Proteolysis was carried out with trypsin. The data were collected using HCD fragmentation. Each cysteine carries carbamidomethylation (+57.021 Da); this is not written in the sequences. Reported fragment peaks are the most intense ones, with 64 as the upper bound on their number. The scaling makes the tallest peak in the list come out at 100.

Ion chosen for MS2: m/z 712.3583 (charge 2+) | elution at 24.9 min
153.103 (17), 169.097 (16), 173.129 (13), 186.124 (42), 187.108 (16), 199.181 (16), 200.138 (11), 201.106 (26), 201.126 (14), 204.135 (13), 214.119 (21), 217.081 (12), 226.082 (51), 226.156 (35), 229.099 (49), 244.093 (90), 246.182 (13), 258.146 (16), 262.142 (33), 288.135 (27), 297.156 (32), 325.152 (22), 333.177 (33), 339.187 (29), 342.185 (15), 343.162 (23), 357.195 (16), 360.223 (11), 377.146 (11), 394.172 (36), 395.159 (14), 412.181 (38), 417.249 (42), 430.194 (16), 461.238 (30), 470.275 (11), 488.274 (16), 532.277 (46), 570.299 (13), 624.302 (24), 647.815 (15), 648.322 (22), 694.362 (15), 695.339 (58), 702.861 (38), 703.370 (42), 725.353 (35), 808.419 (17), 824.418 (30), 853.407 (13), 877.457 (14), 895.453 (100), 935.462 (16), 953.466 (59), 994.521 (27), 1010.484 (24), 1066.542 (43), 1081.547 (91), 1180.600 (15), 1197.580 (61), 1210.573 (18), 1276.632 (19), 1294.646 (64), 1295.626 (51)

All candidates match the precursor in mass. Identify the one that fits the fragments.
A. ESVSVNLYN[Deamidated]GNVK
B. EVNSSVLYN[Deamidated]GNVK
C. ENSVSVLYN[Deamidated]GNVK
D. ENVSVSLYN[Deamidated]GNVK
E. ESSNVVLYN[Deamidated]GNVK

ENVSVSLYN[Deamidated]GNVK, labeled D.

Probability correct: 0.99
Fragment matches:
b(2)-H2O 226.082
b(2) 244.093
y(2) 246.182
b(3)-H2O 325.152
b(3) 343.162
y(3) 360.223
b(4)-H2O 412.181
y(4) 417.249
b(4) 430.194
y(5) 532.277
y(6) 695.339
y(7) 808.419
y(8)-H2O 877.457
y(8) 895.453
y(9) 994.521
y(10) 1081.547
y(11) 1180.600
y(12)-H2O 1276.632
y(12) 1294.646